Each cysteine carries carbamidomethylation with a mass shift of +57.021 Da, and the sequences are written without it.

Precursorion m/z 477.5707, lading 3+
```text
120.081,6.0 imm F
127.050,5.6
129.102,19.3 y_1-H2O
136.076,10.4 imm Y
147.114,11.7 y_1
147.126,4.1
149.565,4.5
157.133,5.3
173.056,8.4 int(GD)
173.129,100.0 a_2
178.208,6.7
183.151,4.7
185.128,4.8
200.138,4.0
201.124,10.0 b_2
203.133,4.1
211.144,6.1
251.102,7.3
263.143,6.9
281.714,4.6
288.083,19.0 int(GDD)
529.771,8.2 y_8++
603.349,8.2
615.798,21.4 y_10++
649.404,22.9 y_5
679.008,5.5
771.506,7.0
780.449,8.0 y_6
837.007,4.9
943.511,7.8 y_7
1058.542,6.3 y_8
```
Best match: SLGDDYMNLFKK
Assignment confidence: almost certain, 99%
Formula: C64H99N15O20S
Calculated mass: 1429.6912 Da
Matched intensity: 73%
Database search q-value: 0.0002
Order not shown by the fragments: S1-L2, G3-D4, N8-K11

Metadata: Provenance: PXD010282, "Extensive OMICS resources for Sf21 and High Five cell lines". The study's record names Spodoptera frugiperda and Trichoplusia ni. Conditions of this sample: strain: High Five; material: cells; extract: tryptic peptides, high pH reversed-phase prefractionated; method: MaxQuant Andromeda peak list, HCD FTMS. Proteolysis was carried out with trypsin. These are deconvoluted peaks, so an ion of higher charge, the precursor included, can appear at its 1+ m/z.